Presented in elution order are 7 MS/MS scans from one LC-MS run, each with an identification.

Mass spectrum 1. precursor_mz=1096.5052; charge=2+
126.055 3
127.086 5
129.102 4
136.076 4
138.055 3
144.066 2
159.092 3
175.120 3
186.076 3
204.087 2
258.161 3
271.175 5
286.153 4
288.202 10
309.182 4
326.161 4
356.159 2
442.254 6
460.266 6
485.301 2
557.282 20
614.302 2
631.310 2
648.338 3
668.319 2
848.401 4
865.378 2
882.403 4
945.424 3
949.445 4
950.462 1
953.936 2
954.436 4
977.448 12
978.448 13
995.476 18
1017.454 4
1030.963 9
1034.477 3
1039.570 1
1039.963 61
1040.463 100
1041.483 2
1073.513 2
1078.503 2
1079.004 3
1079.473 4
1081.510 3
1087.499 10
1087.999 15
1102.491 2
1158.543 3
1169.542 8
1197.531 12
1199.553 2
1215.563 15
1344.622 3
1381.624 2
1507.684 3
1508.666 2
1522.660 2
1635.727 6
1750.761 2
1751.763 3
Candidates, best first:
- VWRDGAYEGYPSYGSSERL, 99%
Theoretical neutral mass: 2190.9970 Da; Taxon: Diaphorina citri
Interpreted peaks:
126.055 3 unknown
127.086 5 unknown
129.102 4 unknown
136.076 4 imm(Y)
138.055 3 unknown
144.066 2 unknown
159.092 3 imm(W)
175.120 3 unknown
186.076 3 unknown
204.087 2 unknown
258.161 3 a2
271.175 5 y2-NH3
286.153 4 b2
288.202 10 y2
309.182 4 unknown
326.161 4 unknown
356.159 2 unknown
442.254 6 b3
460.266 6 unknown
485.301 2 unknown
557.282 20 b4
614.302 2 b5
631.310 2 y6-NH3
648.338 3 y6
668.319 2 b6-NH3
848.401 4 b7
865.378 2 unknown
882.403 4 unknown
945.424 3 y17-NH3²⁺
949.445 4 unknown
950.462 1 unknown
953.936 2 y17²⁺
954.436 4 y17²⁺ 13C
977.448 12 b8
978.448 13 y9-NH3
995.476 18 y9
1017.454 4 b9-NH3
1030.963 9 b18²⁺
1034.477 3 b9
1039.570 1 unknown
1039.963 61 unknown
1040.463 100 unknown
1041.483 2 unknown
1073.513 2 unknown
1078.503 2 unknown
1079.004 3 unknown
1079.473 4 unknown
1081.510 3 unknown
1087.499 10 p-H2O²⁺
1087.999 15 p-NH3²⁺
1102.491 2 unknown
1158.543 3 y10
1169.542 8 a10
1197.531 12 b10
1199.553 2 unknown
1215.563 15 y11
1344.622 3 y12
1381.624 2 b12
1507.684 3 y13
1508.666 2 unknown
1522.660 2 unknown
1635.727 6 y15
1750.761 2 y16
1751.763 3 y16 13C

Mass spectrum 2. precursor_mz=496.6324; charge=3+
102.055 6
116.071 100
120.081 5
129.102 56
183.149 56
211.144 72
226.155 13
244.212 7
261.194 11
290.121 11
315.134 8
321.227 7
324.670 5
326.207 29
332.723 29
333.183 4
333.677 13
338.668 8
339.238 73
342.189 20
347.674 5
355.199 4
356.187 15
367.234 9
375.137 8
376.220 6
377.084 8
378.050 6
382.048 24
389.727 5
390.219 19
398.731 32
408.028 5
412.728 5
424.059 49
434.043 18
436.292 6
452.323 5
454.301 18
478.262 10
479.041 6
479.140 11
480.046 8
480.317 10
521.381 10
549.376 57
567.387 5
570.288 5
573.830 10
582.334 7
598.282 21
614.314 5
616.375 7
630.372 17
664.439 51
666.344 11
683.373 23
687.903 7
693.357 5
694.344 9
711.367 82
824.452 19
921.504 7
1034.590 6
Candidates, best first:
- IPKENELPIKPIP, 99%
Theoretical neutral mass: 1486.8759 Da; Taxon: Diaphorina citri
Interpreted peaks:
102.055 6 imm(E)
116.071 100 y1
120.081 5 unknown
129.102 56 unknown
183.149 56 a2
211.144 72 b2
226.155 13 PK internal
244.212 7 unknown
261.194 11 unknown
290.121 11 unknown
315.134 8 unknown
321.227 7 b3-H2O
324.670 5 unknown
326.207 29 y3
332.723 29 y6²⁺
333.183 4 unknown
333.677 13 unknown
338.668 8 unknown
339.238 73 b3
342.189 20 unknown
347.674 5 b6-NH3²⁺
355.199 4 PKE internal
356.187 15 b6²⁺
367.234 9 unknown
375.137 8 unknown
376.220 6 unknown
377.084 8 unknown
378.050 6 unknown
382.048 24 unknown
389.727 5 unknown
390.219 19 unknown
398.731 32 unknown
408.028 5 unknown
412.728 5 b7²⁺
424.059 49 unknown
434.043 18 unknown
436.292 6 y4-H2O
452.323 5 LPIK internal
454.301 18 y4
478.262 10 unknown
479.041 6 unknown
479.140 11 unknown
480.046 8 unknown
480.317 10 unknown
521.381 10 unknown
549.376 57 PIKPI internal
567.387 5 y5
570.288 5 unknown
573.830 10 unknown
582.334 7 unknown
598.282 21 PKENE internal
614.314 5 unknown
616.375 7 unknown
630.372 17 b11²⁺
664.439 51 y6
666.344 11 unknown
683.373 23 a6
687.903 7 y12²⁺
693.357 5 b6-H2O
694.344 9 b6-NH3
711.367 82 b6
824.452 19 b7
921.504 7 b8
1034.590 6 b9

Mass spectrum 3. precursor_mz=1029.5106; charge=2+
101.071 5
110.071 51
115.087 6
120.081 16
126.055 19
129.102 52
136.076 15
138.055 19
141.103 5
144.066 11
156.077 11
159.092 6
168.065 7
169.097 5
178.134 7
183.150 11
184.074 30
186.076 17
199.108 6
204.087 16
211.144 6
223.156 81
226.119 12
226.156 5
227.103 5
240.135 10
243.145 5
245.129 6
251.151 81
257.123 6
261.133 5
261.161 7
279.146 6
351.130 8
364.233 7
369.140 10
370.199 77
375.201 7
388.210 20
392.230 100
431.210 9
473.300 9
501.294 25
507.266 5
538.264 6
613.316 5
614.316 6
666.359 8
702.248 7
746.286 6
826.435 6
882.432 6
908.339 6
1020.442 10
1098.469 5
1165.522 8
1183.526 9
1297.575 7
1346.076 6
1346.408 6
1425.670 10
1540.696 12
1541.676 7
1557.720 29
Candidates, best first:
- HIHLPFWMNSEKYNKN, 90%
Theoretical neutral mass: 2056.9942 Da; Taxon: Diaphorina citri
Interpreted peaks:
101.071 5 unknown
110.071 51 imm(H)
115.087 6 unknown
120.081 16 imm(F)
126.055 19 unknown
129.102 52 unknown
136.076 15 imm(Y)
138.055 19 unknown
141.103 5 unknown
144.066 11 unknown
156.077 11 unknown
159.092 6 imm(W)
168.065 7 unknown
169.097 5 unknown
178.134 7 unknown
183.150 11 LP-CO internal
184.074 30 unknown
186.076 17 unknown
199.108 6 unknown
204.087 16 unknown
211.144 6 LP internal
223.156 81 a2
226.119 12 unknown
226.156 5 unknown
227.103 5 unknown
240.135 10 unknown
243.145 5 y2-H2O
245.129 6 PF internal
251.151 81 b2
257.123 6 unknown
261.133 5 unknown
261.161 7 unknown
279.146 6 unknown
351.130 8 unknown
364.233 7 IHL internal
369.140 10 unknown
370.199 77 b3-H2O
375.201 7 y3
388.210 20 b3
392.230 100 unknown
431.210 9 PFW internal
473.300 9 a4
501.294 25 b4
507.266 5 unknown
538.264 6 y4
613.316 5 unknown
614.316 6 unknown
666.359 8 y5
702.248 7 unknown
746.286 6 unknown
826.435 6 unknown
882.432 6 y7
908.339 6 unknown
1020.442 10 unknown
1098.469 5 unknown
1165.522 8 unknown
1183.526 9 unknown
1297.575 7 unknown
1346.076 6 unknown
1346.408 6 unknown
1425.670 10 unknown
1540.696 12 y12-NH3
1541.676 7 unknown
1557.720 29 y12

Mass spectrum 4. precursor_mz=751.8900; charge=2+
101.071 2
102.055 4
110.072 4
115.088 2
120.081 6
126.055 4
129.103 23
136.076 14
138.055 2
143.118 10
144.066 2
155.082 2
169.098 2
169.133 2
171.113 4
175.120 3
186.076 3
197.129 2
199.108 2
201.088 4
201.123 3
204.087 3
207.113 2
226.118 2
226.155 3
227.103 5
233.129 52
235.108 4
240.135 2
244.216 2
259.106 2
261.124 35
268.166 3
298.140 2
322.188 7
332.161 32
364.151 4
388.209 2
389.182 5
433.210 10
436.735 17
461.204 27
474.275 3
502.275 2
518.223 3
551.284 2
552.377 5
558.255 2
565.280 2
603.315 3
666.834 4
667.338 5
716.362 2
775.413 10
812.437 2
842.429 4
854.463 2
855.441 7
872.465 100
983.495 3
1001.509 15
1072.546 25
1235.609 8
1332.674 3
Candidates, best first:
- GIPYAEPPLNEFR, 99%
Theoretical neutral mass: 1501.7565 Da; Taxon: Diaphorina citri
Interpreted peaks:
101.071 2 unknown
102.055 4 imm(E)
110.072 4 unknown
115.088 2 unknown
120.081 6 imm(F)
126.055 4 unknown
129.103 23 unknown
136.076 14 imm(Y)
138.055 2 unknown
143.118 10 a2
144.066 2 unknown
155.082 2 unknown
169.098 2 unknown
169.133 2 unknown
171.113 4 b2
175.120 3 y1
186.076 3 unknown
197.129 2 unknown
199.108 2 EP-CO internal
201.088 4 AE internal
201.123 3 unknown
204.087 3 unknown
207.113 2 YA-CO internal
226.118 2 unknown
226.155 3 unknown
227.103 5 EP internal
233.129 52 PY-CO internal
235.108 4 YA internal
240.135 2 unknown
244.216 2 unknown
259.106 2 unknown
261.124 35 PY internal
268.166 3 b3
298.140 2 AEP internal
322.188 7 y2
332.161 32 PYA internal
364.151 4 YAE internal
388.209 2 y6²⁺
389.182 5 unknown
433.210 10 unknown
436.735 17 y7²⁺
461.204 27 PYAE internal
474.275 3 unknown
502.275 2 unknown
518.223 3 unknown
551.284 2 PPLNE internal
552.377 5 unknown
558.255 2 PYAEP internal
565.280 2 y4
603.315 3 unknown
666.834 4 y11²⁺
667.338 5 y11²⁺ 13C
716.362 2 unknown
775.413 10 y6
812.437 2 unknown
842.429 4 unknown
854.463 2 unknown
855.441 7 y7-NH3
872.465 100 y7
983.495 3 y8-H2O
1001.509 15 y8
1072.546 25 y9
1235.609 8 y10
1332.674 3 y11

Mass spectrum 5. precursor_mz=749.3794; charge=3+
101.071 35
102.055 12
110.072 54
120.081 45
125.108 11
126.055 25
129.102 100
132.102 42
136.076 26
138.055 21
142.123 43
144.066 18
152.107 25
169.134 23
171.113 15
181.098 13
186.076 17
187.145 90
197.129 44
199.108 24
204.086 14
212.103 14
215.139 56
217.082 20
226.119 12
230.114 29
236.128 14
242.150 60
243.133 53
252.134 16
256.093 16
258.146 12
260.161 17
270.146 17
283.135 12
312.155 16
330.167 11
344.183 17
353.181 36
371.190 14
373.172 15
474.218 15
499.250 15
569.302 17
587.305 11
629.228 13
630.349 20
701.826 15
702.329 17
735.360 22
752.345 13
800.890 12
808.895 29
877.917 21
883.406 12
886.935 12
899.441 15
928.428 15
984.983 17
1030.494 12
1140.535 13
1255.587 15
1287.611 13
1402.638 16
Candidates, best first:
- LTDTGVLEMSRHEFPTATQL, 90%
Theoretical neutral mass: 2245.1049 Da; Taxon: Diaphorina citri
Interpreted peaks:
101.071 35 imm(Q)
102.055 12 imm(E)
110.072 54 imm(H)
120.081 45 imm(F)
125.108 11 unknown
126.055 25 unknown
129.102 100 unknown
132.102 42 y1
136.076 26 unknown
138.055 21 unknown
142.123 43 unknown
144.066 18 unknown
152.107 25 unknown
169.134 23 unknown
171.113 15 unknown
181.098 13 unknown
186.076 17 unknown
187.145 90 a2
197.129 44 b2-H2O
199.108 24 unknown
204.086 14 unknown
212.103 14 unknown
215.139 56 b2
217.082 20 unknown
226.119 12 unknown
230.114 29 unknown
236.128 14 unknown
242.150 60 y2-H2O
243.133 53 y2-NH3
252.134 16 PTA-H2O internal
256.093 16 unknown
258.146 12 TGV internal
260.161 17 y2
270.146 17 PTA internal
283.135 12 unknown
312.155 16 b3-H2O
330.167 11 b3
344.183 17 y3-NH3
353.181 36 unknown
371.190 14 unknown
373.172 15 DTGV internal
474.218 15 unknown
499.250 15 PTATQ internal
569.302 17 b6-H2O
587.305 11 b6
629.228 13 unknown
630.349 20 y6
701.826 15 unknown
702.329 17 unknown
735.360 22 b13²⁺
752.345 13 unknown
800.890 12 unknown
808.895 29 b14²⁺
877.917 21 unknown
883.406 12 unknown
886.935 12 unknown
899.441 15 unknown
928.428 15 unknown
984.983 17 b18-H2O²⁺
1030.494 12 unknown
1140.535 13 unknown
1255.587 15 unknown
1287.611 13 unknown
1402.638 16 unknown

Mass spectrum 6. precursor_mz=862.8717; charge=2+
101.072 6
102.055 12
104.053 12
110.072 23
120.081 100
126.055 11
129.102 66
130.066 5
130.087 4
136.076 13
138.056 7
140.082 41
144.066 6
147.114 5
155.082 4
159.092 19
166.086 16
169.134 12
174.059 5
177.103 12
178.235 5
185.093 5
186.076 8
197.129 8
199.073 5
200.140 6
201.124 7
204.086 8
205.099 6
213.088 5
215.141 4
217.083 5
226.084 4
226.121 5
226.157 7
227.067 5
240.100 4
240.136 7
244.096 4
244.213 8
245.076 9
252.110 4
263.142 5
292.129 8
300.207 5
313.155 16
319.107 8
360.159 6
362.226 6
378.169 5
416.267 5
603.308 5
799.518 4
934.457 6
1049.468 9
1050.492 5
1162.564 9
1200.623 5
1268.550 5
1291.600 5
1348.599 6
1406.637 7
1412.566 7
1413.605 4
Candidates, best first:
- NGM[Oxidation]DEIDRSSFSGFF, 90%
Theoretical neutral mass: 1723.7148 Da
Interpreted peaks:
101.072 6 unknown
102.055 12 imm(E)
104.053 12 imm(M)
110.072 23 unknown
120.081 100 imm(F)
126.055 11 unknown
129.102 66 unknown
130.066 5 unknown
130.087 4 unknown
136.076 13 unknown
138.056 7 unknown
140.082 41 unknown
144.066 6 unknown
147.114 5 unknown
155.082 4 unknown
159.092 19 unknown
166.086 16 y1
169.134 12 unknown
174.059 5 unknown
177.103 12 unknown
178.235 5 unknown
185.093 5 unknown
186.076 8 unknown
197.129 8 unknown
199.073 5 unknown
200.140 6 unknown
201.124 7 unknown
204.086 8 unknown
205.099 6 unknown
213.088 5 unknown
215.141 4 unknown
217.083 5 unknown
226.084 4 unknown
226.121 5 unknown
226.157 7 unknown
227.067 5 unknown
240.100 4 unknown
240.136 7 unknown
244.096 4 unknown
244.213 8 unknown
245.076 9 unknown
252.110 4 unknown
263.142 5 unknown
292.129 8 FSG internal
300.207 5 unknown
313.155 16 y2
319.107 8 b3
360.159 6 unknown
362.226 6 unknown
378.169 5 unknown
416.267 5 unknown
603.308 5 unknown
799.518 4 unknown
934.457 6 y8
1049.468 9 y9
1050.492 5 unknown
1162.564 9 y10
1200.623 5 unknown
1268.550 5 unknown
1291.600 5 y11
1348.599 6 unknown
1406.637 7 y12
1412.566 7 b13
1413.605 4 unknown

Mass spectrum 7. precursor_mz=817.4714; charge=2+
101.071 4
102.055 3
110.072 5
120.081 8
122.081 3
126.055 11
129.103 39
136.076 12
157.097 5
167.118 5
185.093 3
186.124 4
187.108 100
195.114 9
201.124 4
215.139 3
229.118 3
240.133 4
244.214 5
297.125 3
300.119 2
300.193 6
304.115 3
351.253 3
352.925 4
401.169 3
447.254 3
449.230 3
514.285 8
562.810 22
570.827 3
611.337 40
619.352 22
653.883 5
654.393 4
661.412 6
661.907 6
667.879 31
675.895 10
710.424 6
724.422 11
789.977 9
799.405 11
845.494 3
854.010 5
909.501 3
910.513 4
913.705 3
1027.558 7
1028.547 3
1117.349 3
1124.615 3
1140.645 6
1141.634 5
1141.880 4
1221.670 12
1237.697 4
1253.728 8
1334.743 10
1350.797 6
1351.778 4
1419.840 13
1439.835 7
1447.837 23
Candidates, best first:
- PPPVIRTPFTDLLPA, 90%
Theoretical neutral mass: 1632.9239 Da; Taxon: Diaphorina citri
Interpreted peaks:
101.071 4 unknown
102.055 3 unknown
110.072 5 unknown
120.081 8 imm(F)
122.081 3 unknown
126.055 11 unknown
129.103 39 unknown
136.076 12 unknown
157.097 5 unknown
167.118 5 a2
185.093 3 unknown
186.124 4 unknown
187.108 100 y2
195.114 9 b2
201.124 4 DL-CO internal
215.139 3 unknown
229.118 3 DL internal
240.133 4 unknown
244.214 5 unknown
297.125 3 unknown
300.119 2 unknown
300.193 6 y3
304.115 3 unknown
351.253 3 unknown
352.925 4 unknown
401.169 3 unknown
447.254 3 unknown
449.230 3 unknown
514.285 8 unknown
562.810 22 unknown
570.827 3 unknown
611.337 40 b11²⁺
619.352 22 unknown
653.883 5 unknown
654.393 4 unknown
661.412 6 unknown
661.907 6 unknown
667.879 31 b12²⁺
675.895 10 unknown
710.424 6 unknown
724.422 11 b13²⁺
789.977 9 unknown
799.405 11 unknown
845.494 3 unknown
854.010 5 unknown
909.501 3 unknown
910.513 4 unknown
913.705 3 unknown
1027.558 7 unknown
1028.547 3 unknown
1117.349 3 unknown
1124.615 3 unknown
1140.645 6 unknown
1141.634 5 unknown
1141.880 4 unknown
1221.670 12 b11
1237.697 4 unknown
1253.728 8 unknown
1334.743 10 b12
1350.797 6 unknown
1351.778 4 unknown
1419.840 13 a13
1439.835 7 y13
1447.837 23 b13

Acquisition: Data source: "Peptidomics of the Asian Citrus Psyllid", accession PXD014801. The origin of the sample is Diaphorina citri. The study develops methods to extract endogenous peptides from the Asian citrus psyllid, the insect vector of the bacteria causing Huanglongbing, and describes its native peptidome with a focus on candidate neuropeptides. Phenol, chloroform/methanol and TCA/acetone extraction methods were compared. The experiment did not involve protease digestion of the sample. Acquired on Orbitrap Fusion Lumos.